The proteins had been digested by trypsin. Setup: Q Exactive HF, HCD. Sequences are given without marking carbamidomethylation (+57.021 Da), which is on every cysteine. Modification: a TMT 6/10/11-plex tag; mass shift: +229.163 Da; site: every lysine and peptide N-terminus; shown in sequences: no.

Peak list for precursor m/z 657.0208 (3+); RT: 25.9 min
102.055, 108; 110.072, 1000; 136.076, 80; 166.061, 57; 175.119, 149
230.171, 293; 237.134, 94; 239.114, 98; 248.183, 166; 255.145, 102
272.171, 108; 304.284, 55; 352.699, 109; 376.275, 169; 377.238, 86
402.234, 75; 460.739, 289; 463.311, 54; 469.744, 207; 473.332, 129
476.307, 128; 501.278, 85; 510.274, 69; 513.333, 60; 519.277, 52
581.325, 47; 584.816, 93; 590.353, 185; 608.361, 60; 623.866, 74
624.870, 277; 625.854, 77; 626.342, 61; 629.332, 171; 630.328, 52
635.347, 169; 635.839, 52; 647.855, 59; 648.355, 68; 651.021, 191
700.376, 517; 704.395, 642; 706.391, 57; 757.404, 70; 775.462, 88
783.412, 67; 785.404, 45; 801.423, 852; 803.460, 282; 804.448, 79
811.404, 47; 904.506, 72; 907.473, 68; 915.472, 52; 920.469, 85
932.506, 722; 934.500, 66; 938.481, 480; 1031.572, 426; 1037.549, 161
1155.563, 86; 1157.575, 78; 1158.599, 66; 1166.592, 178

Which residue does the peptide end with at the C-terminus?
Arginine [R].

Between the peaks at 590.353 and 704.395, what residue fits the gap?
Peak-to-peak difference 114.042; matches asparagine (N), residue mass 114.043.

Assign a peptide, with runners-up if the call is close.
FVNNVEVHTAQTQPR
Reliability: almost certain, 99%

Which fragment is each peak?
102.055: imm E
110.072: imm H
175.119: y1+
230.171: whole tag
237.134: internal-VH
239.114: internal-HT
255.145: y2-NH3+
272.171: y2+
377.238: b1+
460.739: y8-H2O++
469.744: y8++
476.307: b2+
501.278: y4+
510.274: y9-H2O++
519.277: y9++
584.816: b8++
590.353: b3+
626.342: b9-H2O++
629.332: y5+
635.347: b9++
651.021: p-H2O+++
700.376: y6+
704.395: b4+
775.462: a5+
783.412: y7-H2O+
785.404: b12++
801.423: y7+
803.460: b5+
904.506: a6+
915.472: b6-NH3+
920.469: y8-H2O+
932.506: b6+
938.481: y8+
1031.572: b7+
1037.549: y9+
1166.592: y10+

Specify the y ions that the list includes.
y1, y2, y4, y5, y6, y7, y8, y9 and y10.

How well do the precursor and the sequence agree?
We calculate m/z 657.0199, so the error is +1.3 ppm.

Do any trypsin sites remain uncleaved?
None were missed.

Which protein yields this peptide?
Ig gamma-2B chain C region (Igh-1a, P20761), residues 164 to 178 (not unique: other genes encoding it, 1).